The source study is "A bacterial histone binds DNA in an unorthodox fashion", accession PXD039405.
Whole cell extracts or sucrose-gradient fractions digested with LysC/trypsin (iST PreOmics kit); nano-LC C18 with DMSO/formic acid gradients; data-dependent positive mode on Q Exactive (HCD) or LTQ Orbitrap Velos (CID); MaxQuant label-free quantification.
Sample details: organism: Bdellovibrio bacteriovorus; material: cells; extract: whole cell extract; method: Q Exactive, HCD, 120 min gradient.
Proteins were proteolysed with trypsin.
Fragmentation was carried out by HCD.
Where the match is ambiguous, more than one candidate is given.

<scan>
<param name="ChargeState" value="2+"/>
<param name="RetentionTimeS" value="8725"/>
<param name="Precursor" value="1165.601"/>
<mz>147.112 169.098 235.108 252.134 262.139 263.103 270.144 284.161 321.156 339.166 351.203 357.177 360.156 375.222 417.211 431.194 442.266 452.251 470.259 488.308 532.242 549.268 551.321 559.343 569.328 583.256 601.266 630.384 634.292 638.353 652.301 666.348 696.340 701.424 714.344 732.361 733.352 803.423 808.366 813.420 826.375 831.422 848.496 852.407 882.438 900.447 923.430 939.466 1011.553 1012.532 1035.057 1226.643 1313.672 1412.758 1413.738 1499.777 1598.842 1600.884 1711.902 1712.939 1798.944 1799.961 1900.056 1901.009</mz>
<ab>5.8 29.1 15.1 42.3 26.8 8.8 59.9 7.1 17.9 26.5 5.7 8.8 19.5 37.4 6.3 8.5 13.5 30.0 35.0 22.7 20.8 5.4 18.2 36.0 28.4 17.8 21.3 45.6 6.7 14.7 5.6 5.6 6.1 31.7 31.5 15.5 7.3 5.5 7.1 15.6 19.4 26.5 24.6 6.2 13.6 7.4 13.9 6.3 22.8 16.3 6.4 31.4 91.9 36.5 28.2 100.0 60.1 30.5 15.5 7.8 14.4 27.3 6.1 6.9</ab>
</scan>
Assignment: DFPATSLVSVSSQYFAAAILDK
Confidence in the match: near certain, 99%
Modifications: none | Calculated monoisotopic mass: 2329.1842 Da | Explained intensity: 74% | Source protein: Membrane protein insertase YidC (yidC, Q6MGL3) | Residues: 245-266 | Neutral mass: 2329.187 Da | Order not shown by the fragments: D1-F2, S12-Q13
Explained peaks:
* 147.112 = y1
* 169.098 = int(PA)
* 235.108 = a2
* 252.134 = int(PAT-H2O)
* 262.139 = y2
* 263.103 = b2
* 270.144 = int(PAT)
* 357.177 = int(PATS)
* 360.156 = b3
* 375.222 = y3
* 417.211 = int(FPAT)
* 431.194 = b4
* 470.259 = int(PATSL)
* 488.308 = y4
* 532.242 = b5
* 559.343 = y5
* 569.328 = int(PATSLV)
* 601.266 = b6-H2O
* 630.384 = y6
* 701.424 = y7
* 714.344 = b7-H2O
* 732.361 = b7
* 813.420 = b8-H2O
* 831.422 = b8
* 848.496 = y8
* 900.447 = b9-H2O
* 1011.553 = y9
* 1226.643 = y11
* 1313.672 = y12
* 1412.758 = y13
* 1499.777 = y14
* 1598.842 = y15
* 1711.902 = y16
* 1798.944 = y17
* 1799.961 = y17 M+1